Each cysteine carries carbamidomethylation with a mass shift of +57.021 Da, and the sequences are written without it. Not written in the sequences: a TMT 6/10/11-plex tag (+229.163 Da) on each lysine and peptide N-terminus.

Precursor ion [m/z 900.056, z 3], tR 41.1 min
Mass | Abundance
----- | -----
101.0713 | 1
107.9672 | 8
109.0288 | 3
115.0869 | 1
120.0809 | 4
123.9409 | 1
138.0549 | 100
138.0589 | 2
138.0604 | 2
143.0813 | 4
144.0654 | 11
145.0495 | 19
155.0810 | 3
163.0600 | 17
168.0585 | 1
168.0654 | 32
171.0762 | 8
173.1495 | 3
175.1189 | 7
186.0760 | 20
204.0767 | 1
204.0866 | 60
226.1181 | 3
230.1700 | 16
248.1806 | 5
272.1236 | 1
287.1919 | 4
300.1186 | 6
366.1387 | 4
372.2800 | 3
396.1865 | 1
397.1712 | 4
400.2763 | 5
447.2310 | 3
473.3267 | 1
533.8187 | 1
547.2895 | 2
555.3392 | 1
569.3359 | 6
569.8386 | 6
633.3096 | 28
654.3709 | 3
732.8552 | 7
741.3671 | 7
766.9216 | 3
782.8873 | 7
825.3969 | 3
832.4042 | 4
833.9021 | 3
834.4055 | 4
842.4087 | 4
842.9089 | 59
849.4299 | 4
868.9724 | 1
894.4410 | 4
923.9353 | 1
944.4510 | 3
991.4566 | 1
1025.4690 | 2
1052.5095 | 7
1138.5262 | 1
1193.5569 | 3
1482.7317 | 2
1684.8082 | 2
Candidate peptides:
1) N[+1216.4229]FTAADWGQSR 0.90
Modified residues: an N-glycan of composition HexNAc2Hex5 on N1
Formula: C108[13C]4H173N20[15N]O55
Backbone bonds with an ion: 5 of 10
Protein: Collagen alpha-1(VI) chain (COL6A1, P12109)
Organism: Homo sapiens
Measured neutral mass: 2697.146 Da
Order not shown by the fragments: T3-D6, G8-S10
Peak annotations: y1 (175.12); y4 (447.23); y5 (633.31); y9 (991.46); y10 (1138.53); b6 (849.43); b6-NH3 (832.40); oxonium HexNAc fragment (138.05); oxonium HexNAc fragment (144.07); oxonium HexNAc-2H2O (168.07); oxonium HexNAc-H2O (186.08); oxonium HexNAc (204.09); oxonium HexHexNAc (366.14); Y0^2+ (741.37); Y1^2+ (842.91); Y2^2+ (944.45); Y3^2+ (1025.47); Y1 (1684.81); int AA-CO (115.09); int AA (143.08); Imm-Q (101.07); Imm-F (120.08); whole tag (230.17)

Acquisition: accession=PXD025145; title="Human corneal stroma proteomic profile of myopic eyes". The sample originates from Homo sapiens. Experimental condition: run type: fraction series; material: corneal stroma tissue (surgical lenticule); clinical group: myopia; tmt channels: low myopia (3 pools) and high myopia (3 pools); fraction: fraction 11. Proteolysis: trypsin. Fragment spectra were generated by HCD and measured on Q Exactive.